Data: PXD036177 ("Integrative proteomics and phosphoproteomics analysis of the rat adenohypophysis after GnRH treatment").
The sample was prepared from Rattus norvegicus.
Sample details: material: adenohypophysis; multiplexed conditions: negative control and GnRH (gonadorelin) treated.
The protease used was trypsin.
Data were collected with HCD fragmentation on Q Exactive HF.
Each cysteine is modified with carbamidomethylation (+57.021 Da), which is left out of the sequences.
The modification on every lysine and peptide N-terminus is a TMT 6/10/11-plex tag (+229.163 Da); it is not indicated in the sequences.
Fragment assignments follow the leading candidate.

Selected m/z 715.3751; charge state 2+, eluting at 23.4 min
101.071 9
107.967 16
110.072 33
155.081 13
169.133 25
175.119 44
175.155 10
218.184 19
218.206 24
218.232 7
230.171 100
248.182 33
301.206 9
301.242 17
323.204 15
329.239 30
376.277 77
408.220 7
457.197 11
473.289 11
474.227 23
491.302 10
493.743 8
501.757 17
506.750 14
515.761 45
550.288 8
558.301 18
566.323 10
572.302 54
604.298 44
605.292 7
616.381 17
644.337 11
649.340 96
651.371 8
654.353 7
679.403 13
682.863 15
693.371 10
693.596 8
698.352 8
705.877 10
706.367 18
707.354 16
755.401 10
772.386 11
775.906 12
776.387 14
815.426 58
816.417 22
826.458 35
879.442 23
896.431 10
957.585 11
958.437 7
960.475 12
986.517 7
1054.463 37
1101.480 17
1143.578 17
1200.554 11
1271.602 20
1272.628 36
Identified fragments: tag ion 230.171, y1 376.277, b3 604.298, b7 1054.463, y5 826.458, b1 329.239, prec-H2O 2+ 706.367, a1 301.242, b5 776.387, y2-H2O 473.289, y2 491.302, y4 755.401, y3 654.353
Top candidate: VCDATYDK
Confidence: almost certain, 99%
Theoretical neutral mass: 1428.7325 Da
Error: +2.2 ppm
Matched intensity: 30%
Precursor neutral mass: 1428.736 Da
Residues the ladder does not order: C2-D3